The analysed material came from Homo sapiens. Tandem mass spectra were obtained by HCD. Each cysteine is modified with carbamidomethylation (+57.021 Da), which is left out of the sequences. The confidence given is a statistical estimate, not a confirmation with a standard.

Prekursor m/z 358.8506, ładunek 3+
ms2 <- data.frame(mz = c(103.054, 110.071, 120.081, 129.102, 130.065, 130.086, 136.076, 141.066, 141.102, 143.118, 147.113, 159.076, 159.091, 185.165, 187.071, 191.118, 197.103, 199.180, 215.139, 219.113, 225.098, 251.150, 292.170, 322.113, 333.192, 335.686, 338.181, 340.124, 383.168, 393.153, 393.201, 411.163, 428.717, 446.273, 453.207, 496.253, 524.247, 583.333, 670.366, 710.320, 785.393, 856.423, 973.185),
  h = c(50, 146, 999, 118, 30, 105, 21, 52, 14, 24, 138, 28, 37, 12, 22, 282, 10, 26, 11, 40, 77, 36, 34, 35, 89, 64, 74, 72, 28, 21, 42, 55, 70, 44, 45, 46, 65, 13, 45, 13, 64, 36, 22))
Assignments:
- 147.11: y1
- 333.19: y2
- 446.27: y3
- 583.33: y4
- 292.17: y4 2+
- 670.37: y5
- 335.69: y5 2+
- 785.39: y6
- 393.20: y6 2+
- 856.42: y7
- 428.72: y7 2+
- 219.11: b2
- 129.10: y1-H2O
- 130.09: y1-NH3
- 191.12: a2
- 159.08: int(AD-CO)
- 187.07: int(AD)
- 197.10: int(SH-CO)
- 225.10: int(SH)
- 251.15: int(HL)
- 322.11: int(DSH-H2O)
- 338.18: int(SHL)
- 340.12: int(DSH)
- 411.16: int(ADSH)
- 453.21: int(DSHL)
- 110.07: Imm-H
- 120.08: Imm-F
- 159.09: Imm-W
Possible identities:
- AFADSHLWK - 0.99
PTMs: none
Chemical formula: C51H71N13O13
Cleavages seen: 7 of 8
Source protein: Ubiquitin carboxyl-terminal hydrolase 47 (USP47, Q96K76)
Location: 805-813
Organism: Homo sapiens
Order taken from the database: A1-F2